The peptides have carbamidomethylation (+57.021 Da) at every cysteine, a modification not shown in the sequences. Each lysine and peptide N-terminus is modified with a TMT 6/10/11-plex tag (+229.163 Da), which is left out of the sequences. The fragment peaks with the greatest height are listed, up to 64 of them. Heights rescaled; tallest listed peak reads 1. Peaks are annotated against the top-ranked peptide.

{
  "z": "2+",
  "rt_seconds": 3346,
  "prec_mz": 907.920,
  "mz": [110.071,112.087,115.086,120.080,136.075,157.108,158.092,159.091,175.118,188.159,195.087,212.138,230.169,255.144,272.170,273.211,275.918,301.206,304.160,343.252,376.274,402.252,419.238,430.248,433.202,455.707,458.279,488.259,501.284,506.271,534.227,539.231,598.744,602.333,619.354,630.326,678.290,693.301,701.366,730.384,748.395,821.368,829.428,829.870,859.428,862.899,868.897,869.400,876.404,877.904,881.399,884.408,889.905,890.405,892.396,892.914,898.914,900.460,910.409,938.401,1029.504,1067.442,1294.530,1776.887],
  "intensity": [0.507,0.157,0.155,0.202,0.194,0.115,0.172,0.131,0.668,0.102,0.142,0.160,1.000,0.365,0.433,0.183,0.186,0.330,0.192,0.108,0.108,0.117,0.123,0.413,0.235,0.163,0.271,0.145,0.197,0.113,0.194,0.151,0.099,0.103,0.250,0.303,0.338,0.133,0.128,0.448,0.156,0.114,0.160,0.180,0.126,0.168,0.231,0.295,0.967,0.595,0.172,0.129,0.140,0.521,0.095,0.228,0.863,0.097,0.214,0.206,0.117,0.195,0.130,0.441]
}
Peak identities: -
Assignment: unidentified

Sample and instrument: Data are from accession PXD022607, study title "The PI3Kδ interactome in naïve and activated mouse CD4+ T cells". Source species: Mus musculus. Sample conditions: material: CD4+ T cell blasts; extract: streptavidin affinity purification; mixed: p110δ-AviTag vs control pull-down, unstimulated vs TCR-stimulated. Digestion enzyme: trypsin. Mass spectrometer: Q Exactive Plus. Fragmentation method: HCD.